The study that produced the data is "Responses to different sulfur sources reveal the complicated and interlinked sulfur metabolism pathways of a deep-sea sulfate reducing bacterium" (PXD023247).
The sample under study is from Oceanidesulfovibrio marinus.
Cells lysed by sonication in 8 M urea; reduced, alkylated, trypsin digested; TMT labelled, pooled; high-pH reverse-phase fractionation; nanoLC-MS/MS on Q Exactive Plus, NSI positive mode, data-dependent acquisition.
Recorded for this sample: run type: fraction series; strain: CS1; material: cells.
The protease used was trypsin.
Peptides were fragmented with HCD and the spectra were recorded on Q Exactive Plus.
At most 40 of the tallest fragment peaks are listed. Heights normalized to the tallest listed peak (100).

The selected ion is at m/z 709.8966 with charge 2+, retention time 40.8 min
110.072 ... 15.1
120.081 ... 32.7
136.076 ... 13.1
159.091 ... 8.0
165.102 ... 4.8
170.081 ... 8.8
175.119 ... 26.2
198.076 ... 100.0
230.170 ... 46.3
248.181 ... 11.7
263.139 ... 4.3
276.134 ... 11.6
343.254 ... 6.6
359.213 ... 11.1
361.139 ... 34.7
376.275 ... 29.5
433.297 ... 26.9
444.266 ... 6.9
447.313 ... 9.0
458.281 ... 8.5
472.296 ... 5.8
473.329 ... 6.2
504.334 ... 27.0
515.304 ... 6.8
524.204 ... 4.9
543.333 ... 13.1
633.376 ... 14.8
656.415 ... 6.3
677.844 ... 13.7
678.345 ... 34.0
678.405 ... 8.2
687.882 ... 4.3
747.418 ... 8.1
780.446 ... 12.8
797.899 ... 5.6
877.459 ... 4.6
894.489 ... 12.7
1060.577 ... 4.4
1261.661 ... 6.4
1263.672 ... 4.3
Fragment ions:
mz,ion
159.091,imm W
175.119,y1
230.170,intact tag
359.213,b1
472.296,b2
543.333,b3
656.415,b4
1060.577,y9
Candidates:
  (+229.16)-ELALATTWER	0.90
Monoisotopic mass: 1417.7768 Da | Mass error: +1.3 ppm | Intensity explained: 20% | Bond coverage: 5 of 9 | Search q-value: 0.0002 | Protein's organism: Oceanidesulfovibrio marinus | Stretches of unproven order: A5-E9